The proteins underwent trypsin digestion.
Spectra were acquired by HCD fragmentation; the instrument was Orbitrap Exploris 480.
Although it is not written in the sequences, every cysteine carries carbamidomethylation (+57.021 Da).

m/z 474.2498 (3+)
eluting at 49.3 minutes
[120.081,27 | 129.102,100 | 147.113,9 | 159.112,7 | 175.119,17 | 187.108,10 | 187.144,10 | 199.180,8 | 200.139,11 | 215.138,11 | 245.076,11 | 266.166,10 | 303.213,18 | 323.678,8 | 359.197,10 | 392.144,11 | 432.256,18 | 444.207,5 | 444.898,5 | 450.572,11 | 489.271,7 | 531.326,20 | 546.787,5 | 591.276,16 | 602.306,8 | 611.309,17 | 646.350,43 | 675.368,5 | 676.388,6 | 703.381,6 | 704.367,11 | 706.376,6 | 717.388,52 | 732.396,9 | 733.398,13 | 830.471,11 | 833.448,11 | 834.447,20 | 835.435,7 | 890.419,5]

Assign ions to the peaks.
175.119 y1 +R; 303.213 y2 +K; 432.256 y3 +E; 531.326 y4 +V; 266.166 y4^2; 646.350 y5 +D; 323.678 y5^2; 717.388 y6 +A; 359.197 y6^2; 830.471 y7 +L; 489.271 y8^2 +F; 546.787 y9^2 +D; 611.309 y10^2 +E; 450.572 y11^3 +K; 200.139 b2 +AK; 444.207 b4 +ED; 591.276 b5 +F; 890.419 b8 +LAD; 602.306 y10-18^2; 245.076 ED internal; 392.144 EDF internal; 120.081 imm. F

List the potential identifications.
AKEDFLADVEKR
Estimated confidence: 99%
Lower-ranked matches: none close